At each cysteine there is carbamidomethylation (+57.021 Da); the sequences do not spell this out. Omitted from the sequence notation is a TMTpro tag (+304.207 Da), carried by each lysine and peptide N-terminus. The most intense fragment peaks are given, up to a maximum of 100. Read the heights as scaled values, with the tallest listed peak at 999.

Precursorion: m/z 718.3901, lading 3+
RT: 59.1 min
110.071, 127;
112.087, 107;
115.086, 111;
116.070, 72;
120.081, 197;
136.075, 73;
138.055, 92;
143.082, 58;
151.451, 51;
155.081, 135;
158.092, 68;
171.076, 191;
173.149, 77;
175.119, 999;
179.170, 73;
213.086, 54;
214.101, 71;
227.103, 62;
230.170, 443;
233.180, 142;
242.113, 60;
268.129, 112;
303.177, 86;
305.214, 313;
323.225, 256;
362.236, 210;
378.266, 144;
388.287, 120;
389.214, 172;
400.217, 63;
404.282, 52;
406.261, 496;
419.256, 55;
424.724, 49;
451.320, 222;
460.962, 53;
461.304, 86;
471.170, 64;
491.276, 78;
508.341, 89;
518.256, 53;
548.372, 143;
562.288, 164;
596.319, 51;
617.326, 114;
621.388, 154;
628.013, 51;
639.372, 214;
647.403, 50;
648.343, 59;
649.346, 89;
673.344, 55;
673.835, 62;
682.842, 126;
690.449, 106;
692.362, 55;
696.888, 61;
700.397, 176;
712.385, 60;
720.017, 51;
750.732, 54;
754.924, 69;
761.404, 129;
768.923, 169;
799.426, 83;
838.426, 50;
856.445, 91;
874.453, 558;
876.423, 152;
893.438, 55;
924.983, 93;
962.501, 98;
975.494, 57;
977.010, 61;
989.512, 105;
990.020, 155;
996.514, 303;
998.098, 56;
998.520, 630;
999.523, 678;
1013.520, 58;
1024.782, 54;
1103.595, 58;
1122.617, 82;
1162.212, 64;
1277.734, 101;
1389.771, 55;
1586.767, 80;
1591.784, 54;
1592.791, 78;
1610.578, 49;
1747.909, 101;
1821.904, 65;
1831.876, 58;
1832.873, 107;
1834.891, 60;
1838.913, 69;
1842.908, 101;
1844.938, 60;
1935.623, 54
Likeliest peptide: TPEEDVKEVEVDR
Conf.: secure
Other possibilities: none
PTMs: only the fixed ones
Elemental formula: C80[13C]14H155N19[15N]4O33
Calculated mass: 2152.1509 Da
Mass error: -1.1 ppm
Bonds covered: 8 of 12
Source protein: Collagen alpha-1(XII) chain (COL12A1, Q99715)
Protein positions: 1602-1614
Precursor neutral mass: 2152.148 Da
Peak assignments: 175.119 -> y(1) | 389.214 -> y(3) | 518.256 -> y(4) | 617.326 -> y(5) | 1277.734 -> y(8) | 639.372 -> y(8)++ | 696.888 -> y(9)++ | 1747.909 -> y(12) | 874.453 -> y(12)++ | 406.261 -> b(1) | 761.404 -> b(4) | 876.423 -> b(5) | 975.494 -> b(6) | 768.923 -> b(8)++ | 990.020 -> b(12)++ | 158.092 -> y(1)-NH3 | 378.266 -> a(1) | 712.385 -> p-H2O+++ | 471.170 -> int(PEED) | 647.403 -> int(DVK) | 112.087 -> immonium R-NH3 | 305.214 -> intact tag

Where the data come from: Biological source: Homo sapiens. The protease used was trypsin. Acquisition: HCD on Orbitrap Exploris 480.